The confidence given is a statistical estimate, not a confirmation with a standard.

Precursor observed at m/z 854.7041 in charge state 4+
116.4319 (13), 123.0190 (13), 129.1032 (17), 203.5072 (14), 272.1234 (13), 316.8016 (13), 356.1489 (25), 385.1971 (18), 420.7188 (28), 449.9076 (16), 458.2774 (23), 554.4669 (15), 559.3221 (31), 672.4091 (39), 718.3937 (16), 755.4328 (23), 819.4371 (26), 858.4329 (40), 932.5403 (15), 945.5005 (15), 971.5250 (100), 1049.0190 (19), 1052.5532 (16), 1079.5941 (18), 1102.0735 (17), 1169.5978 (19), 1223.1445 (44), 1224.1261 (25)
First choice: RSEAEITALPEEIAAAKEEGIQFIM(+15.99)LTSPVR
Confidence in the match: 90%
Modified residues: oxidation on M25
Theoretical neutral mass: 3414.7705 Da
Mass error: +4.9 ppm
Intensity explained: 61%
Backbone bonds with an ion: 8 of 30
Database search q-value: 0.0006
Protein match: NADPH-dependent glutamate synthase beta chain (SAMN02745219_00786, A0A1M6CWT1)
Neutral mass: 3414.787 Da
Fragment assignments:
- b9, 971.5250
- y22^2+, 1223.1445
- b8, 858.4329
- y6, 672.4091
- y5, 559.3221
- b8-H2O^2+, 420.7188
- y7, 819.4371
- int. PEE, 356.1489
- y4, 458.2774
- b7-H2O^2+, 385.1971
- y9, 1079.5941
- y8, 932.5403

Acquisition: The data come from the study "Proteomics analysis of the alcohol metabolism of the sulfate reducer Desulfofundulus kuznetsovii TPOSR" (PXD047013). Organism of origin: Desulfofundulus sp. TPOSR. Sample details: strain: TPOSR (DSM 110707); genome: GCF_011393055.1; material: cells; treatment: lactate (20 mM) as electron donor; time: mid-exponential phase. Peptides were produced with trypsin as the protease. Instrument = Orbitrap Exploris 480; fragmentation = HCD.